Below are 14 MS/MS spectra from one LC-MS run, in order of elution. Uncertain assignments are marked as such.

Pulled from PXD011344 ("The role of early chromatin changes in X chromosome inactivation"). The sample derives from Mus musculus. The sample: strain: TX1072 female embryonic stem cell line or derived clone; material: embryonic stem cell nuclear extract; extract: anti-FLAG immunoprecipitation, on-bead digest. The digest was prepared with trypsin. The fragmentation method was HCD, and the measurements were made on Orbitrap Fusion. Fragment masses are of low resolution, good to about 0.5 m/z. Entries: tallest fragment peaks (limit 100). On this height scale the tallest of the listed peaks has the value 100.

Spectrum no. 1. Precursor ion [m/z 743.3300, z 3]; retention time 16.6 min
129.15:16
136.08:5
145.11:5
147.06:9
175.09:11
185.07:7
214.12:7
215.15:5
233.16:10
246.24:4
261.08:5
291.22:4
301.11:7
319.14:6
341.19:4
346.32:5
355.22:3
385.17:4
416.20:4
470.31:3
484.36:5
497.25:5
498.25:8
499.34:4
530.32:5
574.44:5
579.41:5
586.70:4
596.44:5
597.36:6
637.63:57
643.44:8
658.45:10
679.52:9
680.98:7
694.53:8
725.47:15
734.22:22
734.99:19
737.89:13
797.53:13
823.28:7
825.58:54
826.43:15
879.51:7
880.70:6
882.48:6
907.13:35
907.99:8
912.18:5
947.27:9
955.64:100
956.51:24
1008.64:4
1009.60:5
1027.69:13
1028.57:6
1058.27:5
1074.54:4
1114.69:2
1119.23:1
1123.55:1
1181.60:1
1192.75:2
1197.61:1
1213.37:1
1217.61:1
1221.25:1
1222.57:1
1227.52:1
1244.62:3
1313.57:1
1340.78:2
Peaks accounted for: 955.64 y20++; 637.63 y20+++; 825.58 y18++ or b20++; 907.13 y19++; 1027.69 y22++; 175.09 b2; 658.45 y14++ or b16++; 679.52 y22-H2O+++; 947.27 b22++ or y20-NH3++; 147.06 a2; 301.11 b4-H2O; 214.12 b3-H2O; 136.08 imm Y; 416.20 b5
Best match: SSGSPYGGGYGSGGGSGGYGSRR[Methyl]F
Match confidence: tentative, 45%
Alternative assignments: SSGSPYGGGYGSGGGSGGYGSR[Methyl]RF - tentative, 45%

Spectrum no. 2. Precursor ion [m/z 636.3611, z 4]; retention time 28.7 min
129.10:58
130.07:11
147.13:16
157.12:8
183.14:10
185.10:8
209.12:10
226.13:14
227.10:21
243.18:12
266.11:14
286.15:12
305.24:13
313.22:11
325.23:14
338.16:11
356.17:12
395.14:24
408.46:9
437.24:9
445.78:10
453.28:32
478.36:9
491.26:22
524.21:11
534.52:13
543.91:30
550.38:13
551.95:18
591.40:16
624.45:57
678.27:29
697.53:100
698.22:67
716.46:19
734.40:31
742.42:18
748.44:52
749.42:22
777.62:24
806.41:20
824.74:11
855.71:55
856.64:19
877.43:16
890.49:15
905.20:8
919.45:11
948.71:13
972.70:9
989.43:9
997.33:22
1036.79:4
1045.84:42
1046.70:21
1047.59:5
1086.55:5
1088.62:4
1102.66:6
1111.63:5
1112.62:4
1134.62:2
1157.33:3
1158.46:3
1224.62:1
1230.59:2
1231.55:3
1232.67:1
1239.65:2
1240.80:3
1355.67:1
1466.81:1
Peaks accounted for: 697.53 y20+++; 129.10 y1-H2O; 624.45 y6; 855.71 y16++; 1045.84 y20++; 453.28 b4; 734.40 b7; 777.62 y14++; 997.33 y19++; 227.10 b4++; 716.46 b14++ or b7-H2O; 551.95 y15+++; 147.13 y1; 890.49 b9; 226.13 b2-NH3; 550.38 b5; 948.71 y18++; 243.18 b2; 445.78 b9++; 972.70 b10-NH3; 989.43 b10; 905.20 y17++; 1111.63 y10; 1036.79 y20-H2O++; 1112.62 y10 isotope; 1239.65 y11
Best match: KNPLPPSVGVADKKEETQPPVALK
Match confidence: firm, 98%

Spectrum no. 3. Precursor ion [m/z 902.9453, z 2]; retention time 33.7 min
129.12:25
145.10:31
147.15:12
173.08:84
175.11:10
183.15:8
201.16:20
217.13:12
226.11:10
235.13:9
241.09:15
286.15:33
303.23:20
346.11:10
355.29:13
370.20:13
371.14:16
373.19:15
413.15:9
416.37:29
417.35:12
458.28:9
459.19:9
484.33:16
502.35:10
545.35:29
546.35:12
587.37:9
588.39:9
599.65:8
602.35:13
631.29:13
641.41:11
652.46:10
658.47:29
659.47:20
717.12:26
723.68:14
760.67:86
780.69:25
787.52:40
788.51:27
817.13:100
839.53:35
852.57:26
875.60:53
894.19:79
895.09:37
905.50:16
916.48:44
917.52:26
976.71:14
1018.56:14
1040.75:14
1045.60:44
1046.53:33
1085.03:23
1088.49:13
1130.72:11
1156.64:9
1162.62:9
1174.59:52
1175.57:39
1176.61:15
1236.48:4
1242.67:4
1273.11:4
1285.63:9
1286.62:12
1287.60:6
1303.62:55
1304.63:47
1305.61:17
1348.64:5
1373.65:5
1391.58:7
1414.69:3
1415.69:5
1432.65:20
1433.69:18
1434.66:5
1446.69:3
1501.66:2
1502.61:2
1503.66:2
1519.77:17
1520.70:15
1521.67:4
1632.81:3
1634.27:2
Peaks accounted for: 817.13 y13++; 760.67 y12++; 173.08 b2; 894.19 precursor-H2O++; 1303.62 y10; 1174.59 y9; 1304.63 y10 isotope; 1045.60 y8; 916.48 y7; 787.52 y6; 1175.57 y9 isotope; 1046.53 y8 isotope; 286.15 b3; 145.10 a2; 658.47 y5; 545.35 y4; 416.37 y3; 717.12 y11++; 852.57 y14++; 917.52 y7 isotope; 129.12 y1-H2O; 1432.65 y11; 303.23 y2; 1433.69 y11 isotope; 1519.77 y12; 484.33 b5-H2O; 1520.70 y12 isotope; 373.19 b4; 1018.56 b9; 355.29 b4-H2O; 631.29 b6; 546.35 y4 isotope; 147.15 y1; 1286.62 y10-NH3; 641.41 y5-NH3; 652.46 y10++; 502.35 b5; 1156.64 y9-H2O; 1285.63 y10-H2O; 1287.60 y10-NH3 isotope; 1415.69 y11-NH3; 1242.67 b11-H2O; 1414.69 y11-H2O; 1632.81 y13; 1501.66 y12-H2O
Best match: TALSEEEEEELELRK
Match confidence: firm, 99%

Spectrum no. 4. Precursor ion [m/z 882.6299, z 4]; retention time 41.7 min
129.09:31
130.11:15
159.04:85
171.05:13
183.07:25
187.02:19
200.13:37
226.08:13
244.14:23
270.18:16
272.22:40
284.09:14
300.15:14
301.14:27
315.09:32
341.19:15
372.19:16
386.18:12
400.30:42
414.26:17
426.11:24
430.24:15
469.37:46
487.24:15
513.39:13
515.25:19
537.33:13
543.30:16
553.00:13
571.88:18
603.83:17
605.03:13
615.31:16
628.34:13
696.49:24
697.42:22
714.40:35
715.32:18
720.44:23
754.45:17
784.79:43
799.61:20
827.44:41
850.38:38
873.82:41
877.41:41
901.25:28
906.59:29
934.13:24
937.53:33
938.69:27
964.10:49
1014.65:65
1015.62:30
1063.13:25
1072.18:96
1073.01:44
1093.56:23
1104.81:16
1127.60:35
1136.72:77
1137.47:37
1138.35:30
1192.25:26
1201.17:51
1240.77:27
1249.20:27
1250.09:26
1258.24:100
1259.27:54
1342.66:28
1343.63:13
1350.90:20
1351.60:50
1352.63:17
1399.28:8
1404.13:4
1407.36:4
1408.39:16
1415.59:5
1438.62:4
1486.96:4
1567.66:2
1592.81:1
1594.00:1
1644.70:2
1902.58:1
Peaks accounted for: 1258.24 y22++; 1072.18 y19++; 159.04 imm W; 1136.72 y20++; 1014.65 y18++; 1201.17 y21++; 964.10 y17++; 469.37 y8++; 400.30 y3; 827.44 b9; 850.38 y7; 200.13 b2; 1127.60 b11; 714.40 b8; 937.53 y8; 315.09 b3; 129.09 y1-H2O; 906.59 y16++; 901.25 y23+++; 1249.20 y22-H2O++; 1063.13 y19-H2O++; 183.07 b2-NH3; 244.14 b5++; 1093.56 y10; 1350.90 y23++; 715.32 b8 isotope; 414.26 b9++; 615.31 b7; 487.24 b5; 537.33 y4; 386.18 b4; 1407.36 y24++; 1438.62 y13; 1486.96 b28-H2O++; 1567.66 y14
Best match: AQDATAGVLWNEEDTDEDEDDDGVSPESHPRK
Match confidence: firm, 99%

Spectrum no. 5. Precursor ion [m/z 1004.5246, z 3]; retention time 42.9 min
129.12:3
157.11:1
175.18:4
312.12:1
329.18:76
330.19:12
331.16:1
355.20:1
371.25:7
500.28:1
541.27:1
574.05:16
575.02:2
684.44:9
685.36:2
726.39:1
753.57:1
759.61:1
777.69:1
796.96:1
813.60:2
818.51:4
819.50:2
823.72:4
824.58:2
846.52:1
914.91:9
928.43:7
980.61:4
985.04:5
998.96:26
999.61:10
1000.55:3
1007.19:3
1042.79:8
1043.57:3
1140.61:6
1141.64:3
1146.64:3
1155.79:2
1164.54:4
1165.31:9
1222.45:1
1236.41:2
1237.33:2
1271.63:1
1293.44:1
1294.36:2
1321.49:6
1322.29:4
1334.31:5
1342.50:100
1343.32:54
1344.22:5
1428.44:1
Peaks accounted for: 1342.50 b24++; 329.18 y3; 998.96 precursor-H2O+++; 999.61 a9; 684.44 b6; 1042.79 y19++; 928.43 b8; 371.25 b3; 1321.49 y24++; 1140.61 b10; 1164.54 y21++; 175.18 y1; 823.72 y15++; 1141.64 b10 isotope; 1146.64 y11; 129.12 a1; 685.36 b6 isotope; 1236.41 b22++; 541.27 y5
Best match: RVDVVDEDVLPEKNQEPPALARPDPGR
Match confidence: firm, 99%

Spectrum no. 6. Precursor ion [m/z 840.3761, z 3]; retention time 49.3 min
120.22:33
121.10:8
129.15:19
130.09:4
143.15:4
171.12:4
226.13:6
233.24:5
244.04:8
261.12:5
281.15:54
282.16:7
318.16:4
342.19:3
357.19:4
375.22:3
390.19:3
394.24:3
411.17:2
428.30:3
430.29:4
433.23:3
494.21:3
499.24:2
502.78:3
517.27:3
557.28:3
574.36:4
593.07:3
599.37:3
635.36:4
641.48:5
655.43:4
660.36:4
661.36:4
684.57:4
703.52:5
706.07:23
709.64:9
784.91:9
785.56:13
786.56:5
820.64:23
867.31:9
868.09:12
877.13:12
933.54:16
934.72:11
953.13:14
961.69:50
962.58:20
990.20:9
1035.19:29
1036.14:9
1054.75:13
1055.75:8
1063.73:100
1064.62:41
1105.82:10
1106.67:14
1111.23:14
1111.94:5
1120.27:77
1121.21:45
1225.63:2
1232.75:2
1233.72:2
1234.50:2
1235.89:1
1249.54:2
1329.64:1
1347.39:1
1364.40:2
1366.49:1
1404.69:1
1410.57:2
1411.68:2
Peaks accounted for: 1063.73 b19++; 1120.27 b20++; 281.15 y2; 961.69 b17++; 120.22 imm F; 1035.19 b18++; 1111.23 b20-H2O++; 1054.75 b19-H2O++; 785.56 a7; 709.64 b19+++; 867.31 b15++; 357.19 b3; 684.57 b6; 655.43 y6; 428.30 b4; 394.24 y3; 433.23 y4-H2O; 411.17 b4-NH3
Best match: KVEAKKEESEESEDDMGFGLFD
Match confidence: good, 90%

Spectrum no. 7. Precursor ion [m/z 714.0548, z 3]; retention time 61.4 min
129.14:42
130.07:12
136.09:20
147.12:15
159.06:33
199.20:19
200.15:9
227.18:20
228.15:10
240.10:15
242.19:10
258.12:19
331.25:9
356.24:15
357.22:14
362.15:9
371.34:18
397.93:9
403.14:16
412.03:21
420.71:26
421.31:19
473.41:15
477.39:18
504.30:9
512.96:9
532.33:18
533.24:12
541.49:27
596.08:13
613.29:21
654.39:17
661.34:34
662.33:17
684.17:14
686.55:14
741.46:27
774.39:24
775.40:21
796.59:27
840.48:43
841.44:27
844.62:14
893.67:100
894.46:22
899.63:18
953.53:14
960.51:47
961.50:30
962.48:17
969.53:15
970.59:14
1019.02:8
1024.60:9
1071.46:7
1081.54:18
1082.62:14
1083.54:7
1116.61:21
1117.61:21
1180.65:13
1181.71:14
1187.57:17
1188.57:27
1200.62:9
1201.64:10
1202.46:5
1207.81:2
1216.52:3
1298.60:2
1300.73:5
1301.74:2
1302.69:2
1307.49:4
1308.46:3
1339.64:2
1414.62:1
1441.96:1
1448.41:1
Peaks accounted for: 960.51 y8; 840.48 b8; 129.14 y1-H2O; 661.34 y6; 159.06 imm W; 961.50 y8 isotope; 541.49 b11++; 841.44 b8 isotope; 741.46 b7; 420.71 b8++; 774.39 y7; 1116.61 y10; 258.12 y2-NH3; 1081.54 b11; 371.34 b7++; 532.33 y5; 477.39 b9++; 1187.57 y11; 662.33 y6 isotope; 403.14 y4; 147.12 y1; 684.17 b13++; 953.53 b9; 1082.62 b11 isotope; 1180.65 b12; 512.96 b10++; 331.25 y6++; 1024.60 b10; 1300.73 y12; 1301.74 y12 isotope
Best match: QALRGTNVIAGVWLEEAGQK
Match confidence: firm, 98%

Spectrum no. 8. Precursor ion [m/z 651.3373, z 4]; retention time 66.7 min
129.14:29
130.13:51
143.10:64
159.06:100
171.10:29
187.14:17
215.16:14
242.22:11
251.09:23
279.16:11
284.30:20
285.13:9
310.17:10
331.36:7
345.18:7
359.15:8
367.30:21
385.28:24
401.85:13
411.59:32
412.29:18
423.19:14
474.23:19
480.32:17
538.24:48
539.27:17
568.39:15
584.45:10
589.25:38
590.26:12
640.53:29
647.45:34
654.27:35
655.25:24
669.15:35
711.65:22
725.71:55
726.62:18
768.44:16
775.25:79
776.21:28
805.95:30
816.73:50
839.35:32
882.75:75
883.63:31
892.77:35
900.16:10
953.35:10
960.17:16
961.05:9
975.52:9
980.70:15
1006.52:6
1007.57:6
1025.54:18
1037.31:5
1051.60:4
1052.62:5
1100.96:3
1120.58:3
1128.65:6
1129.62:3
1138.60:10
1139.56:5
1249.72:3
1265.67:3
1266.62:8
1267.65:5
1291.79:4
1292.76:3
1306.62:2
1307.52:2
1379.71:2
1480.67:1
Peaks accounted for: 159.06 imm W; 775.25 b14++; 882.75 b16++; 143.10 a2; 725.71 b13++; 130.13 y1-NH3; 816.73 b15-H2O++; 538.24 y4; 669.15 b12++; 839.35 y6; 129.14 y1-H2O; 640.53 b6 or b11++; 171.10 b2; 385.28 b4; 367.30 b4-H2O; 284.30 b3; 480.32 b5-H2O; 539.27 y4 isotope; 568.39 y14+++ or y9-H2O++; 423.19 y3; 953.35 y7; 975.52 b17++; 1266.62 y10; 1267.65 y10 isotope; 1249.72 y10-NH3; 1306.62 y11-NH3
Best match: GILTLK[Methyl]YPIEHGIVTNWDDM[Oxidation]EK
Match confidence: tentative, 60%
Alternative assignments: something else - tentative, 40%

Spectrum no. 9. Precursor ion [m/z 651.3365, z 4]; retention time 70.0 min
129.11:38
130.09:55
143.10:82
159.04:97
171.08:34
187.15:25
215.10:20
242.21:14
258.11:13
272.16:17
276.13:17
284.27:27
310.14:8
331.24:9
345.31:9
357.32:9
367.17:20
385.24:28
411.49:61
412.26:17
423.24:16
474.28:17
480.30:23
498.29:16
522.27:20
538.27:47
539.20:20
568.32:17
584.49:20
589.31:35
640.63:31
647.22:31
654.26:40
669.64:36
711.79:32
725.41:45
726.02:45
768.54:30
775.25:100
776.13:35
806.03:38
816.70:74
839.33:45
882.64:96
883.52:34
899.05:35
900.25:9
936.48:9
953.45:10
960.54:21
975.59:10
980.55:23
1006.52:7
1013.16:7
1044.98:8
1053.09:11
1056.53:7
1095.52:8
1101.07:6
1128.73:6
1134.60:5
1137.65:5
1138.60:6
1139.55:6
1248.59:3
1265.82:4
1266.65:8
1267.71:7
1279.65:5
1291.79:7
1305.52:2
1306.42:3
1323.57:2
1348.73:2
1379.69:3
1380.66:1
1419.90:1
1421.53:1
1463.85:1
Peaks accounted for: 775.25 b14++; 159.04 imm W; 882.64 b16++; 143.10 a2; 816.70 b15-H2O++; 130.09 y1-NH3; 538.27 y4; 725.41 b13++; 839.33 y6; 129.11 y1-H2O; 171.08 b2; 640.63 b11++; 647.22 precursor-H2O++++; 385.24 b4; 284.27 b3; 480.30 b5-H2O; 539.20 y4 isotope; 367.17 b4-H2O; 568.32 y14+++ or y9-H2O++; 276.13 y2; 423.24 y3; 498.29 b5; 258.11 y2-H2O; 1053.09 y17++; 953.45 y7; 975.59 b17++; 357.32 a4; 1266.65 y10; 1267.71 y10 isotope; 1279.65 b11; 1248.59 y10-H2O; 1323.57 y11
Best match: GILTLK[Methyl]YPIEHGIVTNWDDM[Oxidation]EK
Match confidence: good, 85%
Alternative assignments: something else - speculative, 15%

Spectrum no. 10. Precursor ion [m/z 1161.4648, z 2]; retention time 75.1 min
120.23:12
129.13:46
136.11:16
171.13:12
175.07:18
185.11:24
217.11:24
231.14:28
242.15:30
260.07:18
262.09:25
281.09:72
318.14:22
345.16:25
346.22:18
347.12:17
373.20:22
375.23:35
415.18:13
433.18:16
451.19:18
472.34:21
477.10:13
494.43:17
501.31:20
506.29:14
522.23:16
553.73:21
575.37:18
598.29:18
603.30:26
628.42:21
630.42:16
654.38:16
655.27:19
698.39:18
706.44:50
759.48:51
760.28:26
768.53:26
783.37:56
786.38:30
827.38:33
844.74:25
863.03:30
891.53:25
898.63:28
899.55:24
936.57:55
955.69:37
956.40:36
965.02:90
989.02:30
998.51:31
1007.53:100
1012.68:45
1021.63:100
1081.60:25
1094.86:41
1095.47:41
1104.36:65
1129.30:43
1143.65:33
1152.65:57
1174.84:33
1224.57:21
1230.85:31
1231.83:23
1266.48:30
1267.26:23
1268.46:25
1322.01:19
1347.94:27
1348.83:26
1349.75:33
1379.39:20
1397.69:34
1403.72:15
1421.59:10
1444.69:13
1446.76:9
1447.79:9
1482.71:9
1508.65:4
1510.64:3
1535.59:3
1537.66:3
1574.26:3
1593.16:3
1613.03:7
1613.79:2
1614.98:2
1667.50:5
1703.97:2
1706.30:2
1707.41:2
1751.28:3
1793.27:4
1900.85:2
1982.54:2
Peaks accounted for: 1021.63 b18++; 965.02 b17++; 281.09 y2; 1104.36 b9; 1152.65 precursor-H2O++; 936.57 b16++; 759.48 b6; 1094.86 b19++ or y19-H2O++; 786.38 y7; 863.03 b15++; 345.16 a3; 217.11 a2; 373.20 b3; 501.31 b4; 655.27 y6; 598.29 y5; 451.19 y4; 433.18 y4-H2O; 630.42 b5; 120.23 imm F; 1421.59 b12; 1667.50 b14; 1508.65 a13; 1900.85 a17
Best match: DEKKEESEESDDDMGFGLFD
Match confidence: firm, 99%

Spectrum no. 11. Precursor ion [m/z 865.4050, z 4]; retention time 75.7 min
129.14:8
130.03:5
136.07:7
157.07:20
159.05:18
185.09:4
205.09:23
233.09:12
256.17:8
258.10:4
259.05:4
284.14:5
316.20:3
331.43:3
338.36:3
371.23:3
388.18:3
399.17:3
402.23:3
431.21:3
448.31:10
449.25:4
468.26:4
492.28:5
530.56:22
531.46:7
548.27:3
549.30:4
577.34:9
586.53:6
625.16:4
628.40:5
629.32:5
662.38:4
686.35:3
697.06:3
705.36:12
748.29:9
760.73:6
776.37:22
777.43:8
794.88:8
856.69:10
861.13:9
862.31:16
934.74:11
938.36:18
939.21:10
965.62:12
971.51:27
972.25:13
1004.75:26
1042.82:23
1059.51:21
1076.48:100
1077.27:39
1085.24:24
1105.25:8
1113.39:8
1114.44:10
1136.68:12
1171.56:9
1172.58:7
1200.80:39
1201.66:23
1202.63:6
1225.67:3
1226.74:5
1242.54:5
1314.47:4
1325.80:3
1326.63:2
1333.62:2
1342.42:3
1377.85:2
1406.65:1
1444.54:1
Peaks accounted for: 1076.48 y27+++; 1200.80 b20++; 971.51 y24+++; 1004.75 b25+++; 1042.82 y26+++; 205.09 a2; 776.37 y7; 530.56 y9++; 1059.51 y9; 157.07 y1-H2O; 938.36 y23+++; 159.05 imm W; 233.09 b2; 1136.68 b19++; 705.36 y6; 448.31 y4; 577.34 y5; 861.13 precursor-H2O++++; 777.43 y7 isotope; 136.07 imm Y; 548.27 b5; 686.35 b7-H2O; 316.20 b3-H2O; 1377.85 b23++
Best match: TMTDVVGNPEEERRAEFYFQPWAQEAVCR
Match confidence: good, 90%

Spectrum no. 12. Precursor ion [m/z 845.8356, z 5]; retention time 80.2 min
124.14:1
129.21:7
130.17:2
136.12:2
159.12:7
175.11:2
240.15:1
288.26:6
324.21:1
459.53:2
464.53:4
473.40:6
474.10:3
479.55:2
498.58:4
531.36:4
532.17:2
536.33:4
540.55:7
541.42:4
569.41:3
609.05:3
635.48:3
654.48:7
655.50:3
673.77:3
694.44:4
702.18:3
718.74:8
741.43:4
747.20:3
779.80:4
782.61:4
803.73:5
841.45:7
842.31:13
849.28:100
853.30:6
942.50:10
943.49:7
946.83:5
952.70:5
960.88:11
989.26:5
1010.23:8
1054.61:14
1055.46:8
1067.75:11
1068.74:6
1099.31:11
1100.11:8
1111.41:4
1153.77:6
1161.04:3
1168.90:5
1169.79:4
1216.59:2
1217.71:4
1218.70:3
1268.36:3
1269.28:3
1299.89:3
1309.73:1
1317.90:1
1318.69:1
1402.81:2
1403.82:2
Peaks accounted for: 842.31 precursor-H2O^5; 1067.75 y16++; 942.50 y7; 129.21 a1; 841.45 y6; 654.48 b6; 159.12 imm W; 943.49 y7 isotope; 288.26 y2; 473.40 b8++; 952.70 y14++; 782.61 b7; 531.36 y4; 1217.71 y18++; 694.44 y5; 655.50 b6 isotope; 1268.36 y19++; 1216.59 y9; 136.12 imm Y; 175.11 y1
Best match: RGILTLKYPIEHGIVTNWDDMEKIWHHTFYNELR
Match confidence: firm, 99%

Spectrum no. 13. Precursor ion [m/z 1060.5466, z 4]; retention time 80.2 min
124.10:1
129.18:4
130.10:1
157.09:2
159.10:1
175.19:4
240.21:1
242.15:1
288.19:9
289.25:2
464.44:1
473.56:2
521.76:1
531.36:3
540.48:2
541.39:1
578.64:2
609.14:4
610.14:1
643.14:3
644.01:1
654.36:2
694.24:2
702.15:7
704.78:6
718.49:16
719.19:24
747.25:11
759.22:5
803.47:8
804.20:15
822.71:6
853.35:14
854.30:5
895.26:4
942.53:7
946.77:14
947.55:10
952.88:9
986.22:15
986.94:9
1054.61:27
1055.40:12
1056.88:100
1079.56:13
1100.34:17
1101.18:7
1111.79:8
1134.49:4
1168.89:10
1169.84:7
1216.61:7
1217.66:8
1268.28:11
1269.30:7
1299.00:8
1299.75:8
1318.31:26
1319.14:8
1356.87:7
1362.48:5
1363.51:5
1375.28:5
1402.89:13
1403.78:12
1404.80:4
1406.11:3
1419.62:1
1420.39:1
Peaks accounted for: 1056.88 b9; 1054.61 b26+++; 1100.34 b27+++; 718.49 b12++; 853.35 b15++; 946.77 b24+++; 1402.89 y10; 1079.56 y8; 1403.78 y10 isotope; 1268.28 y19++; 747.25 b13++; 1168.89 b20++; 288.19 y2; 952.88 y14++; 1299.00 b11 or b22++; 1217.66 y18++; 942.53 y7; 702.15 y10++; 822.71 y12++; 609.14 y9++; 175.19 y1; 540.48 y8++
Best match: RGILTLK[Methyl]YPIEHGIVTNWDDMEKIWHHTFYNELR
Match confidence: firm, 98%

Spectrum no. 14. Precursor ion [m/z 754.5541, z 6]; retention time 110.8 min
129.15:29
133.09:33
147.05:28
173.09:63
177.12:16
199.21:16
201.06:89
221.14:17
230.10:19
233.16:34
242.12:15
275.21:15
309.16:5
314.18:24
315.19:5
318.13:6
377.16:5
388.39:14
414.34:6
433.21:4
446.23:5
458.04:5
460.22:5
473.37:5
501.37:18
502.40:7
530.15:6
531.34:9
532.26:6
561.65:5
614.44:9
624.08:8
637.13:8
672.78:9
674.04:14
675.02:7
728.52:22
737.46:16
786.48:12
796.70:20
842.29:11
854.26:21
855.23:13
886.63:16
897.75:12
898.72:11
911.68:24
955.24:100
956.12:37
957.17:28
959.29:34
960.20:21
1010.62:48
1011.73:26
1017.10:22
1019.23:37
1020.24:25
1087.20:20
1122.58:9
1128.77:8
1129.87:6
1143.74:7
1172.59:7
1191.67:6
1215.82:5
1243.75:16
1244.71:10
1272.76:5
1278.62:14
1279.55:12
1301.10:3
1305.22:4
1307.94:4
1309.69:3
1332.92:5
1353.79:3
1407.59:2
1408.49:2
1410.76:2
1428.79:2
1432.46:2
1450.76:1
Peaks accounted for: 955.24 y17++; 201.06 b2; 173.09 a2; 1019.23 y18++; 129.15 y1-H2O; 147.05 y1; 911.68 y16++; 314.18 b3; 728.52 y6; 854.26 y15++; 796.70 y14++; 501.37 y4; 1243.75 y11; 275.21 y2; 388.39 y3; 1278.62 y34+++; 1244.71 y11 isotope; 614.44 y5; 1128.77 y10; 502.40 y4 isotope; 1129.87 y10 isotope; 414.34 y7++; 458.04 y8++; 1332.92 y24++; 433.21 a4; 1353.79 y12-H2O; 1428.79 y13
Best match: AELFTQSCADLDKWLHGLESQIQSDDYGKDLTSVNILLKK
Match confidence: firm, 99%